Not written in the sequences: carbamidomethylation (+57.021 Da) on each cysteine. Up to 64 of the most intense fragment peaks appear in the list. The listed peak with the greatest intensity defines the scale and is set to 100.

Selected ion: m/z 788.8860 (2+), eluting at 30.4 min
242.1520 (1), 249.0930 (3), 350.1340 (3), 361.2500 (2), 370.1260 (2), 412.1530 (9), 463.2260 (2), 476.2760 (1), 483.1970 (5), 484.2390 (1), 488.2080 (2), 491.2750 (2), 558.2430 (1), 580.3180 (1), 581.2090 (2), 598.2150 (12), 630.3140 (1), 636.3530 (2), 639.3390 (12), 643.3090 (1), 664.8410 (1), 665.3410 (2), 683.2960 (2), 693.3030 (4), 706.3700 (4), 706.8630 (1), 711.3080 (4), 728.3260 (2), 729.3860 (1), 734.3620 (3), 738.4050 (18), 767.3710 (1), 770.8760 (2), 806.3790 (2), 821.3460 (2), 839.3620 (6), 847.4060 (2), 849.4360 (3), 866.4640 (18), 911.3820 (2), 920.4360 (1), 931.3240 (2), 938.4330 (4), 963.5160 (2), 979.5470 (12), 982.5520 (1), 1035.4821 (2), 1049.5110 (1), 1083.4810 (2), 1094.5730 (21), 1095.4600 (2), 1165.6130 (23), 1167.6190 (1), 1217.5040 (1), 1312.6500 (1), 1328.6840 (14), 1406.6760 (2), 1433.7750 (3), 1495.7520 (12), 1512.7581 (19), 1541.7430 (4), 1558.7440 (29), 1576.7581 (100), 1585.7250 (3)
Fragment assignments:
int LQ	242.1520
b2	249.0930
int YAD	350.1340
y3	361.2500
b3	412.1530
y4	476.2760
b4	483.1970
b5	598.2150
y5	639.3390
y11^2+	664.8410
b6-18	693.3030
y12-18^2+	706.3700
y12-17^2+	706.8630
b6	711.3080
y6	738.4050
b7-18	821.3460
b7	839.3620
y7-17	849.4360
y7	866.4640
b8-18	920.4360
b8	938.4330
y8	979.5470
b9-18	1083.4810
y9	1094.5730
y10	1165.6130
y11	1328.6840
p	1576.7581
Call: M[Oxidation]TYADLQVYDLTK [confident]
PTMs: oxidation on M1
Molecular formula: C70H109N15O24S
Calculated mass: 1575.7491 Da
Error: +5.3 ppm
Intensity explained: 70%
Bonds covered: 9 of 12
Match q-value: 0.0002
Neutral mass: 1575.757 Da
Order not shown by the fragments: M1-T2, L11-K13

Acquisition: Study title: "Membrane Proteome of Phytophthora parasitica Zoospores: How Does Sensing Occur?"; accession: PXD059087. The biological material was derived from Phytophthora nicotianae. Sample conditions: material: zoospore flagella membrane fraction; time: zoospore stage; medium: V8 liquid medium, then 2% water agar for 7 days, zoospores released in water; extract: membrane-enriched (Mem-PER), SDS-PAGE gel band in-gel tryptic digest. The protease used was trypsin. Acquisition instrument: timsTOF Pro.